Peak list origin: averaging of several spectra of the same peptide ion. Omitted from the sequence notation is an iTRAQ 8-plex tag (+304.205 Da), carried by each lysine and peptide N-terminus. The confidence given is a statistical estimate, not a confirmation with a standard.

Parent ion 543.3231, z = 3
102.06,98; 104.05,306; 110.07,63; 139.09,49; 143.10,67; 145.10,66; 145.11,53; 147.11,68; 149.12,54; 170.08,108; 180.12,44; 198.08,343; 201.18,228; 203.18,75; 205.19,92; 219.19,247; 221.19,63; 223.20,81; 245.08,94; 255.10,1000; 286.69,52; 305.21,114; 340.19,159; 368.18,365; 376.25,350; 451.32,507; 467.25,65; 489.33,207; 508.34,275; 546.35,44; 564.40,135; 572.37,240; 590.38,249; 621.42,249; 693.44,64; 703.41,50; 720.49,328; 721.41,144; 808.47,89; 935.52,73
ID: AITMVDELK - very high, 99%
Explained intensity: 38%
Taxon: Escherichia coli
Residues the ladder does not order: none
Assigned peaks:
102.06 → Imm-E
104.05 → Imm-M
305.21 → tag ion
376.25 → b1
451.32 → y1
489.33 → b2
564.40 → y2
572.37 → b3-18
590.38 → b3
693.44 → y3
703.41 → b4-18
721.41 → b4
808.47 → y4
935.52 → b6

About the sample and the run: The analysed material came from Escherichia coli. Precursor fragmentation: HCD.